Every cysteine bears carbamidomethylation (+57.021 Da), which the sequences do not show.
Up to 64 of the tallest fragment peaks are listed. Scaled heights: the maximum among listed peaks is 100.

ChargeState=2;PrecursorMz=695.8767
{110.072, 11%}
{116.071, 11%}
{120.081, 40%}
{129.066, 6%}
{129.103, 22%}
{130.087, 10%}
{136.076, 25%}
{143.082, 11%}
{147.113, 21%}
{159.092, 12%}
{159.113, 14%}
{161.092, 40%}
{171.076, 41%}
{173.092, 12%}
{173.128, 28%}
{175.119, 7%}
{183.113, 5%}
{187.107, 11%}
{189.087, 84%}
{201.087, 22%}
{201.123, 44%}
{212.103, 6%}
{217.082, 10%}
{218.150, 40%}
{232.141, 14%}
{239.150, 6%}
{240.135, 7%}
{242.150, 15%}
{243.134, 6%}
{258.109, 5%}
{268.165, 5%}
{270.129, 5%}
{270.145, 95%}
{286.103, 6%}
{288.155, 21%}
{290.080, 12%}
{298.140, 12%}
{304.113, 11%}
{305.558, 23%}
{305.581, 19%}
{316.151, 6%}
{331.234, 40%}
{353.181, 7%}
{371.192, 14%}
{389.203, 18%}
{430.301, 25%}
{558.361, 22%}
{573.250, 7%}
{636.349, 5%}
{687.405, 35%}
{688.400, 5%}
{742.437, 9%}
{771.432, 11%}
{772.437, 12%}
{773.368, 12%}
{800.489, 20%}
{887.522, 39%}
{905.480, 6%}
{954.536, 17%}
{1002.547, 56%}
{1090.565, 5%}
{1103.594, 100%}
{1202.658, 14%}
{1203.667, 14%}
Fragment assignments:
ion	m/z
y10	1103.594
b3-H2O	270.145
b2	189.087
y9	1002.547
y2-NH3	201.123
b2-H2O	171.076
y2	218.150
a2	161.092
y3	331.234
y8	887.522
y6	687.405
y4	430.301
y5	558.361
y1-H2O	129.103
b3	288.155
y1	147.113
y7	800.489
b4	389.203
b4-H2O	371.192
internal SV-CO	159.113
y11+i	1203.667
y11	1202.658
internal VTD-H2O	298.140
internal TDS	304.113
internal SV	187.107
internal TD	217.082
y1-NH3	130.087
b6-H2O	573.250
internal TDS-H2O	286.103
internal VTD	316.151
internal LE	243.134
internal EQ	258.109
y12-H2O(2+)	636.349
First choice: TSVTDSLEQVLAK
Probability: 0.99
Modified residues: none
Formula: C59H103N15O23
Calculated mass: 1389.7351 Da
Precursor mass error: +2.7 ppm
Bond coverage: 11 of 12
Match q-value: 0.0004
Protein's organism: Mus musculus
Neutral mass: 1389.739 Da
Specificity: one end was not made by the enzyme
Order not fixed by the main ion series: T1-S2

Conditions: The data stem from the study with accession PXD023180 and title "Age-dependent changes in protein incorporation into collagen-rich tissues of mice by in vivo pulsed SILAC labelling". In terms of species, the sample is from Mus musculus. Conditions of this sample: treatment: pulsed SILAC heavy lysine diet. The proteins underwent trypsin digestion. The technique used to fragment the peptides was HCD.